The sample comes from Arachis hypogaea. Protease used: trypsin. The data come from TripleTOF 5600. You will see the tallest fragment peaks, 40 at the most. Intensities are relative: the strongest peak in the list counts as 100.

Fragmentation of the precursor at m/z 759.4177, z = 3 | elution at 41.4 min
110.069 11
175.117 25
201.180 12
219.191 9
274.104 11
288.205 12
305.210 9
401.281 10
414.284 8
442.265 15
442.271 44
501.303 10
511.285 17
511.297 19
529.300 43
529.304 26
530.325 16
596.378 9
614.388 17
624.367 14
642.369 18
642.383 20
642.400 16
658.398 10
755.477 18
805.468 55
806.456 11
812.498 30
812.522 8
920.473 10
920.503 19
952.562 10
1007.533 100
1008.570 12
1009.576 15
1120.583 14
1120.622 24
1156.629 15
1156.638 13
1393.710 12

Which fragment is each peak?
m/z 110.069: imm(H)
m/z 175.117: y1
m/z 274.104: SGE internal
m/z 288.205: y2
m/z 305.210: cleaved tag
m/z 401.281: y3
m/z 414.284: a1
m/z 442.271: b1
m/z 501.303: a2
m/z 511.297: b2-H2O
m/z 529.304: b2
m/z 530.325: y4
m/z 614.388: a3
m/z 624.367: b3-H2O
m/z 642.383: b3
m/z 658.398: y5
m/z 755.477: b4
m/z 805.468: y6
m/z 812.498: b5
m/z 920.473: y7
m/z 952.562: b7-H2O
m/z 1007.533: y8
m/z 1009.576: b8-H2O
m/z 1120.583: y9
m/z 1156.629: b9
m/z 1393.710: y12

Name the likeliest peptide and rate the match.
[iTRAQ8plex]-HSLLGASGEISDFQEILR
Conf.: almost certain, 99%

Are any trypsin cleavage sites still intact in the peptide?
No.

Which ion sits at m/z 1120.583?
The m/z 1120.583 peak is y9, meaning the last 9 residues (ISDFQEILR), charge 1+.